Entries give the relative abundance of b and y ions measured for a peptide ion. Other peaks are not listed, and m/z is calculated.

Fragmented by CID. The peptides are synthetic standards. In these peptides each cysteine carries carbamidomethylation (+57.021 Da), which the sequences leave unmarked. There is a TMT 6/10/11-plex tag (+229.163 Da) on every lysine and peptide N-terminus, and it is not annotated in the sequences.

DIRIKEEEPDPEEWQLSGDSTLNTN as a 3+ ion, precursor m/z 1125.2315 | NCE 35
345.197   300 (b1)
607.387   200 (b6++)
671.908   400 (b7++)
736.430   800 (b8++)
784.956   200 (b9++)
842.470   10000 (b10++)
955.517   400 (b12++)
1020.039   500 (b13++)
1084.724   200 (b5)
1113.078   100 (b14++)
1177.107   600 (b15++)
1233.650   600 (b16++)
1277.166   300 (b17++)
1363.190   1100 (b19++)
1406.706   100 (b20++)
1457.229   200 (b21++)
1458.707   100 (y23++)
1513.772   300 (b22++)
1515.249   400 (y24++)
1683.932   400 (b10)
1690.755   700 (y15)

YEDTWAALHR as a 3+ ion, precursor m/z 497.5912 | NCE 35
156.593   200 (y2++)
175.119   1899 (y1)
213.135   500 (y3++)
248.653   1100 (y4++)
284.172   1899 (y5++)
312.178   3000 (y2)
377.211   2000 (y6++)
393.234   200 (b1)
425.262   5000 (y3)
427.735   2900 (y7++)
485.249   500 (y8++)
522.276   400 (b2)
567.336   10000 (y5)
637.303   3701 (b3)
658.827   1000 (b9++)
738.351   9302 (b4)
753.415   1000 (y6)
924.430   1801 (b5)
995.467   800 (b6)
1066.504   500 (b7)
1179.588   200 (b8)

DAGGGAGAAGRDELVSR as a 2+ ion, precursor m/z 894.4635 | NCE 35
345.197   300 (b1)
474.303   600 (y4)
501.770   400 (y9++)
593.294   200 (b12++)
603.346   1500 (y5)
629.829   100 (y13++)
658.336   300 (b6)
686.850   200 (y15++)
714.357   200 (b14++)
718.373   300 (y6)
722.369   10000 (y16++)
763.892   200 (b15++)
786.394   200 (b8)
807.408   400 (b16++)
857.431   200 (b9)
874.474   200 (y7)
1070.554   200 (b11)
1185.581   1400 (b12)
1314.624   400 (b13)
1315.671   200 (y14)
1443.730   200 (y16)
1613.808   200 (b16)

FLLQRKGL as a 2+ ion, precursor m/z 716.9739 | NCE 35
377.239   3000 (b1)
415.774   1250 (y5++)
472.316   500 (y6++)
490.323   2749 (b2)
528.858   1750 (y7++)
546.381   2250 (y3)
603.407   3999 (b3)
622.916   2250 (b6++)
651.427   10000 (b7++)
702.482   1750 (y4)
731.465   750 (b4)
830.541   2250 (y5)
887.566   1500 (b5)
943.625   2500 (y6)
1056.709   2749 (y7)

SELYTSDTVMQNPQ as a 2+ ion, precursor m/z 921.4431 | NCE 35
358.172   2380 (y3)
486.231   1428 (y4)
559.329   952 (b3)
617.271   4761 (y5)
716.340   952 (y6)
722.392   1904 (b4)
817.387   1428 (y7)
823.440   1428 (b5)
910.472   476 (b6)
1019.446   476 (y9)
1025.499   1428 (b7)
1120.494   952 (y10)
1126.547   1428 (b8)
1225.615   9048 (b9)
1283.557   476 (y11)
1356.655   2856 (b10)
1484.714   5713 (b11)
1598.757   10000 (b12)

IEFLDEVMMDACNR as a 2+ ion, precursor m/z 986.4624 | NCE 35
343.254   1305 (b1)
449.193   326 (y3)
472.297   3262 (b2)
520.230   10000 (y4)
619.365   1848 (b3)
620.741   652 (y10++)
635.257   1087 (y5)
732.449   2283 (b4)
750.818   326 (y12++)
766.297   1414 (y6)
815.339   217 (y13++)
847.476   9673 (b5)
897.338   2283 (y7)
976.519   3152 (b6)
996.406   1631 (y8)
1075.587   3369 (b7)
1125.449   7607 (y9)
1206.628   2935 (b8)
1240.475   2500 (y10)
1337.668   1196 (b9)
1353.560   1196 (y11)
1452.695   7500 (b10)
1500.628   1957 (y12)
1523.732   761 (b11)
1629.671   1957 (y13)
1683.763   109 (b12)
1797.806   435 (b13)

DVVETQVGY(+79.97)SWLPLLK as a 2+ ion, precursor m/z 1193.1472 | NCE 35
345.197   600 (b1)
376.276   2500 (y1)
444.266   1400 (b2)
489.360   1300 (y2)
543.334   1700 (b3)
602.444   300 (y3)
672.377   2300 (b4)
693.375   100 (y9++)
699.497   10000 (y4)
773.424   1100 (b5)
806.939   600 (y11++)
812.581   2100 (y5)
857.463   500 (y12++)
901.483   2700 (b6)
921.984   500 (y13++)
971.518   700 (y14++)
998.660   1700 (y6)
1000.551   4600 (b7)
1021.052   1700 (y15++)
1057.573   3101 (b8)
1085.692   1899 (y7)
1300.602   1300 (b9)
1328.722   600 (y8)
1385.743   3201 (y9)
1387.634   900 (b10)
1484.812   2200 (y10)
1573.714   1200 (b11)
1612.870   200 (y11)
1686.798   5098 (b12)
1713.918   1700 (y12)
1842.960   400 (y13)
1896.935   400 (b14)
1942.029   500 (y14)

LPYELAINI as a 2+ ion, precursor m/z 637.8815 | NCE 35
246.145   3139 (y2)
343.254   588 (b1)
359.229   981 (y3)
430.266   392 (y4)
543.350   392 (y5)
603.370   588 (b3)
672.393   196 (y6)
732.413   1177 (b4)
845.497   1961 (b5)
916.534   6279 (b6)
932.509   588 (y8)
1029.618   10000 (b7)
1143.661   196 (b8)

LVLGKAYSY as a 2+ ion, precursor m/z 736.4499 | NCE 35
343.254   4500 (b1)
442.323   5601 (b2)
485.347   3899 (b5++)
515.792   200 (y7++)
520.865   5801 (b6++)
555.407   6699 (b3)
565.326   100 (y8++)
602.397   8599 (b7++)
612.428   700 (b4)
645.913   10000 (b8++)
860.472   900 (y5)
917.493   6001 (y6)
969.686   300 (b5)
1030.577   6001 (y7)
1040.723   300 (b6)
1129.646   5298 (y8)
1203.786   100 (b7)

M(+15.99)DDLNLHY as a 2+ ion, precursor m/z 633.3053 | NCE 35
273.637   200 (y4++)
319.140   2300 (y2)
432.224   300 (y3)
492.233   700 (b2)
542.768   10000 (b7++)
546.267   200 (y4)
607.260   1801 (b3)
659.351   1400 (y5)
720.344   300 (b4)
774.378   700 (y6)
834.386   2200 (b5)
947.471   8599 (b6)

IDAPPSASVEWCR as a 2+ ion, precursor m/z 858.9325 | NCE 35
335.150   100 (y2)
343.254   1300 (b1)
458.281   10000 (b2)
521.229   1600 (y3)
529.318   3701 (b3)
594.777   500 (y10++)
626.371   600 (b4)
650.271   300 (y4)
687.809   200 (y12++)
749.340   200 (y5)
810.456   400 (b6)
836.372   1100 (y6)
881.493   400 (b7)
907.409   200 (y7)
968.525   400 (b8)
994.441   400 (y8)
1067.593   400 (b9)
1091.494   1200 (y9)
1188.547   6802 (y10)
1196.636   1899 (b10)
1259.584   6802 (y11)
1374.611   1801 (y12)
1382.715   200 (b11)
1542.746   400 (b12)

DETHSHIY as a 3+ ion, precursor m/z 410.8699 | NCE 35
182.081   3301 (y1)
295.165   1801 (y2)
328.661   1100 (y5++)
345.197   1100 (b1)
356.677   2100 (b4++)
379.185   6899 (y6++)
400.193   500 (b5++)
432.224   200 (y3)
443.706   400 (y7++)
468.722   10000 (b6++)
474.240   2900 (b2)
519.256   900 (y4)
525.264   6099 (b7++)
575.287   600 (b3)
656.315   200 (y5)
712.346   400 (b4)
799.378   300 (b5)

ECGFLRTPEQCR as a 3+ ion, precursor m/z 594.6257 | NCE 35
175.119   1111 (y1)
335.150   444 (y2)
345.155   1555 (y5++)
359.213   1777 (b1)
395.679   667 (y6++)
463.208   6665 (y3)
473.730   889 (y7++)
496.763   7109 (b6++)
519.243   667 (b2)
530.272   3333 (y8++)
547.287   3333 (b7++)
576.265   5332 (b3)
660.334   10000 (b9++)
689.304   9556 (y5)
723.333   6665 (b4)
724.364   9331 (b10++)
790.351   8887 (y6)
804.379   3333 (b11++)
836.417   2444 (b5)